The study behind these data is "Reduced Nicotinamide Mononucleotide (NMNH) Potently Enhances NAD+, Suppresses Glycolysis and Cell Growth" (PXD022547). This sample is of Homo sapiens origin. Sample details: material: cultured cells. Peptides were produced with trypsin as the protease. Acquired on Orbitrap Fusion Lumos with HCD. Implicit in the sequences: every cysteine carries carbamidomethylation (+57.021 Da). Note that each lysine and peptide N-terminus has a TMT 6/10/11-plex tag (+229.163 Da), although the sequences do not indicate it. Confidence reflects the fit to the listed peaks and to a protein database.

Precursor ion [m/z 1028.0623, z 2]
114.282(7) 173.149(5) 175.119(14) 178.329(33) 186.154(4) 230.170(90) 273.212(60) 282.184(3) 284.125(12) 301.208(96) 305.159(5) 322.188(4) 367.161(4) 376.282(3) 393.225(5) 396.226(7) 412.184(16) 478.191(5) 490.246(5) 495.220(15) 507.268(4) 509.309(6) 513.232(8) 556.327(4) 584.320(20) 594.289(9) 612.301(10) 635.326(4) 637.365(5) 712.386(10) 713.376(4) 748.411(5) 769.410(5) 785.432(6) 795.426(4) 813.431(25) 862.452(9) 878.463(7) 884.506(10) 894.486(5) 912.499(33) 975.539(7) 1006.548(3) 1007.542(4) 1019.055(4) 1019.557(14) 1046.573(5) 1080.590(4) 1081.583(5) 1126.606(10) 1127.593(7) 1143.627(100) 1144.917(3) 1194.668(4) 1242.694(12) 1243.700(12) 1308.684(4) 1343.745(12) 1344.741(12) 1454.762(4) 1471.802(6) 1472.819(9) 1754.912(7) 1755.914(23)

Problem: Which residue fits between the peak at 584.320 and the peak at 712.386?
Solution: Observed difference: 128.066. Matching residue: glutamine (Q). Residue mass: 128.059.

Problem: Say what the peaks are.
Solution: 175.119 y1, 230.170 whole tag, 273.212 a1, 282.184 int. PAL, 284.125 int. PGE, 301.208 b1, 305.159 y2-NH3, 322.188 y2, 393.225 y3, 396.226 int. PALN, 412.184 int. PGEQ, 490.246 y4-NH3, 507.268 y4, 509.309 int. PALNL, 513.232 int. PGEQT, 556.327 a4, 584.320 b4, 612.301 int. PGEQTV, 635.326 y5, 637.365 int. PALNLQ, 712.386 b5, 748.411 y6, 785.432 a6, 795.426 b6-H2O, 813.431 b6, 862.452 y7, 884.506 a7, 894.486 b7-H2O, 912.499 b7, 975.539 y8, 1019.055 prec-H2O^2, 1019.557 prec-NH3^2, 1046.573 y9, 1080.590 b9, 1126.606 y10-NH3, 1143.627 y10, 1242.694 y11, 1243.700 y11+i, 1343.745 y12, 1344.741 y12+i, 1471.802 y13, 1754.912 y16

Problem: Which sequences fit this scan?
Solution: APGEQTVPALNLQNAFR (prob. 99%)

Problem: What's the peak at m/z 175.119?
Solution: m/z: 175.119 | Ion: y1 | Description: the last residue (R), charge 1+

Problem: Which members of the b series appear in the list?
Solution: b1, b4, b5, b6, b7 and b9.

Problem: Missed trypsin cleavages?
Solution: Zero missed sites.

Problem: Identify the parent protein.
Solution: FACT complex subunit SPT16 (SUPT16H, Q9Y5B9), residues 607 to 623.